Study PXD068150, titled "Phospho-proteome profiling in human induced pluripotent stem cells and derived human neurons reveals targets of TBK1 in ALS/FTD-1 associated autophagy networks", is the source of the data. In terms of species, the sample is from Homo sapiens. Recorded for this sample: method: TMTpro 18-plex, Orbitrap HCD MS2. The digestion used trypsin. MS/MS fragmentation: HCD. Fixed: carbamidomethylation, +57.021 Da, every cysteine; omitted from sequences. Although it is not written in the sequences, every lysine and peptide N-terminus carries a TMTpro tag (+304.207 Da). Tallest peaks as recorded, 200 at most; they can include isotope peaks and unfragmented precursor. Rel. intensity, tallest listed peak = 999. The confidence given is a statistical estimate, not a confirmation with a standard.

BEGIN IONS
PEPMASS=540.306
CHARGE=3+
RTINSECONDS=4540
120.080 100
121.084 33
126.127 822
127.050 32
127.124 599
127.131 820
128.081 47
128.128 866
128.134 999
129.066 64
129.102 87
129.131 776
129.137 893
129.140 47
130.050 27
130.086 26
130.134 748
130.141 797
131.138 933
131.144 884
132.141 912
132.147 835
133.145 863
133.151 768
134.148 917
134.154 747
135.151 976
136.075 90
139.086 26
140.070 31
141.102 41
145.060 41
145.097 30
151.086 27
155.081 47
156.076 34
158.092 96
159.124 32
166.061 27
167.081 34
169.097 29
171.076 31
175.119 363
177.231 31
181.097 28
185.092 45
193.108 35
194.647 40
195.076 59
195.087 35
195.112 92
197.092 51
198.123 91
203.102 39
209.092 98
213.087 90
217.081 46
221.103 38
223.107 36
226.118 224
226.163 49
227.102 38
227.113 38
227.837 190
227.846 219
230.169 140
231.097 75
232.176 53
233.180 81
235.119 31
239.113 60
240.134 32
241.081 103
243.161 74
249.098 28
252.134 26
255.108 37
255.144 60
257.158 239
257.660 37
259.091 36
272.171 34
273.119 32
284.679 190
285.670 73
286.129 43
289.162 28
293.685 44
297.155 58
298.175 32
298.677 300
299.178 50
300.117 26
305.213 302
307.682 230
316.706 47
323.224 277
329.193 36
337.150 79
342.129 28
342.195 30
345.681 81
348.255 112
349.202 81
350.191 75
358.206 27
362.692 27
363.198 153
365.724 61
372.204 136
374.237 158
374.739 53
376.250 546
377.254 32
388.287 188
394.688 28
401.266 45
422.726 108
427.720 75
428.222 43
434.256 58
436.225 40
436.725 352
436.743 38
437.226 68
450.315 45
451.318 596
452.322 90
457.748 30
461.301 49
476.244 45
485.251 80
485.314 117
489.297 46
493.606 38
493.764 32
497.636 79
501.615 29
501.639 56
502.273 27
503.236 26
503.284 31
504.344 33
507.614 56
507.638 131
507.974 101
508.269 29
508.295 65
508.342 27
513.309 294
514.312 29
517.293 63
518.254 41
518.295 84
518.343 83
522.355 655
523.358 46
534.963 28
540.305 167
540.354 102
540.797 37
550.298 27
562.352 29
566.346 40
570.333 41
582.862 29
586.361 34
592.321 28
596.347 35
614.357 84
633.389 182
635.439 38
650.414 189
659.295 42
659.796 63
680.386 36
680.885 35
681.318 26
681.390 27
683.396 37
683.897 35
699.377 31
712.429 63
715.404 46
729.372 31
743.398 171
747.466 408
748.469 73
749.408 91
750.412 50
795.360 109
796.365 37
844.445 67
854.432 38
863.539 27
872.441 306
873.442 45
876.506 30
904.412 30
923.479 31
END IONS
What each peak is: 451.32: y1 +K; 226.16: y1++; 522.36: y2 +A; 650.41: y3 +Q; 747.47: y4 +P; 374.24: y4++; 876.51: y5 +E; 503.28: y6++ +E; 376.25: b1 +A; 513.31: b2 +H; 257.16: b2++; 614.36: b3 +T; 307.68: b3++; 743.40: b4 +E; 372.20: b4++; 872.44: b5 +E; 436.73: b5++; 485.25: b6++ +P; 504.34: y2-H2O; 633.39: y3-NH3; 365.72: y4-NH3++; 596.35: b3-H2O; 298.68: b3-H2O++; 363.20: b4-H2O++; 854.43: b5-H2O; 427.72: b5-H2O++; 476.24: b6-H2O++; 348.26: a1; 485.31: a2; 586.36: a3; 715.40: a4; 844.45: a5; 540.31: precursor+++; 198.12: int. PQ-CO; 203.10: int. TE-CO; 209.09: int. EP-H2O; 213.09: int. TE-H2O; 221.10: int. HT-H2O; 226.12: int. PQ; 227.10: int. EP; 231.10: int. TE; 239.11: int. HT; 241.08: int. EE-H2O; 259.09: int. EE; 297.16: int. PQA; 305.21: tag ion; 126.13: reporter; 127.12: reporter; 127.13: reporter; 128.13: reporter; 128.13: reporter; 129.13: reporter; 129.14: reporter; 129.14: reporter; 130.13: reporter; 130.14: reporter; 131.14: reporter; 131.14: reporter; 132.14: reporter; 132.15: reporter; 133.15: reporter; 133.15: reporter; 134.15: reporter; 134.15: reporter; 135.15: reporter; 257.66: b2++ isotope; 299.18: b3-H2O++ isotope; 374.74: y4++ isotope; 377.25: b1 isotope; 428.22: b5-H2O++ isotope; 437.23: b5++ isotope; 452.32: y1 isotope; 514.31: b2 isotope; 523.36: y2 isotope; 748.47: y4 isotope; 873.44: b5 isotope
First choice: AHTEEPQAK
Estimated confidence: 99%
PTMs: only the fixed ones
Elemental formula: C58[13C]14H117N15[15N]4O22
Explained intensity: 77%
Cleavages seen: 8 of 8
From protein: Zinc phosphodiesterase ELAC protein 2 (ELAC2, Q9BQ52)
Measured neutral mass: 1617.896 Da